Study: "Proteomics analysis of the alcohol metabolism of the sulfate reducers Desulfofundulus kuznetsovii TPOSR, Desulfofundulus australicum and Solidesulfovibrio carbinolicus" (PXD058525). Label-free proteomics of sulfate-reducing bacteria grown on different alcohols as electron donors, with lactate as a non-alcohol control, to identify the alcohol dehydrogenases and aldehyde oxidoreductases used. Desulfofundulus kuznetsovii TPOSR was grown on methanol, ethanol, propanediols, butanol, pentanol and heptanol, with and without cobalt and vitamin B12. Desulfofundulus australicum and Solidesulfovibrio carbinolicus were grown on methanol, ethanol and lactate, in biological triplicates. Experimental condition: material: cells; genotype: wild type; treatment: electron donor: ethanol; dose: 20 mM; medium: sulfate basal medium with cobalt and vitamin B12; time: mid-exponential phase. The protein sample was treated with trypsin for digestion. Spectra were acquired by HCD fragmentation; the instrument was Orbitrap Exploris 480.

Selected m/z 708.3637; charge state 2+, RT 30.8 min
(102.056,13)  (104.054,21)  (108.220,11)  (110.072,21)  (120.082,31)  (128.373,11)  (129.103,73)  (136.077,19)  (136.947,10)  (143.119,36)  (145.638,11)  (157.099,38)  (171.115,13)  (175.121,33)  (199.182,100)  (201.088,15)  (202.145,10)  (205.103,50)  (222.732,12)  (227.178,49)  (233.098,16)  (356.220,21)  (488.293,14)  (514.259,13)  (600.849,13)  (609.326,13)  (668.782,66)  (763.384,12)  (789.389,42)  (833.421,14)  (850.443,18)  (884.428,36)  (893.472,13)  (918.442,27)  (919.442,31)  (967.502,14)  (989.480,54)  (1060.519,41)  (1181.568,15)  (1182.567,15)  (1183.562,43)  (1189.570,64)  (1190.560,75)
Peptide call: IIEAAEWDALER
Confidence in the match: confident, 99%
Chemical formula: C63H98N16O21
Calculated mass: 1414.7092 Da
Intensity explained: 40%
Bond coverage: 7 of 11
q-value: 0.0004
Neutral mass: 1414.713 Da
Residues the ladder does not order: W7-D8, A9-E11
Ions assigned: y1 175.121 | y4 488.293 | y6 789.389 | y7 918.442 | y8 989.480 | y9 1060.519 | y10 1189.570 | b2 227.178 | b3 356.220 | b6-H2O 609.326 | a2 199.182 | imm E 102.056 | y7 iso1 919.442